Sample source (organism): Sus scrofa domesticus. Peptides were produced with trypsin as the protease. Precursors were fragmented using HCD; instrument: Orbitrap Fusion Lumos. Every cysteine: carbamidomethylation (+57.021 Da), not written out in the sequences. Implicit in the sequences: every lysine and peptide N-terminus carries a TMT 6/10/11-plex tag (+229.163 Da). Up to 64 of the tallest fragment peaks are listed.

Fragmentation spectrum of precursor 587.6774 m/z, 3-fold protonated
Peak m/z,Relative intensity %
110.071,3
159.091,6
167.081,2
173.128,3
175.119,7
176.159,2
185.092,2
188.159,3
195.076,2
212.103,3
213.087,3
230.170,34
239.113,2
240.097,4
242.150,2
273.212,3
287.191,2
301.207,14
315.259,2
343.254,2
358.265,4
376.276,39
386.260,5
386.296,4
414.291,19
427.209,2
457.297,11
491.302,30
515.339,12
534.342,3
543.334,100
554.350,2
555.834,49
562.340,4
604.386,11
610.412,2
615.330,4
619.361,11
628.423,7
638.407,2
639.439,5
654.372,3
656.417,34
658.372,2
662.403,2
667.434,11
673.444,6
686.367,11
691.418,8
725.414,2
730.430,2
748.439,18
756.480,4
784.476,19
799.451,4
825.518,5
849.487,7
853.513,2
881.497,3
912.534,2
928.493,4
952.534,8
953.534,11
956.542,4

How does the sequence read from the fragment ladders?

Precursor at m/z 587.6774 and 3+, hence neutral mass 1760.010 Da.

Stepping through the y ions from the C-terminus, beginning from water plus a proton (19.018):
y1 376.276: +357.258 = K(+229.16)
y2 491.302: +115.026 = D
y3 604.386: +113.084 = L/I
y4 691.418: +87.032 = S
y5 748.439: +57.021 = G
y6 849.487: +101.048 = T
From the last y ion to the intact peptide (MH+): 911.53 = an unresolved gap

b ions in order from the N-terminus, measured from a proton (1.007):
b1 301.207: +300.200 = A with the terminal +229.16
b2 414.291: +113.084 = L/I
b3 543.334: +129.043 = E
b4 656.417: +113.083 = L/I
b5 784.476: +128.059 = Q
b6 912.534: +128.058 = Q

The matching peptide is ALEIQQTGSLDK; 1760.009 Da is its calculated mass. The ladders do not distinguish L from I.

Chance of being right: 99%
Peak assignments: 230.170: whole tag, 242.150: int IQ, 273.212: a1, 301.207: b1, 358.265: y1-H2O, 376.276: y1, 386.296: a2, 414.291: b2, 491.302: y2, 515.339: a3, 543.334: b3, 604.386: y3, 628.423: a4, 638.407: b4-H2O, 656.417: b4, 691.418: y4, 730.430: y5-H2O, 748.439: y5, 756.480: a5, 784.476: b5, 849.487: y6, 912.534: b6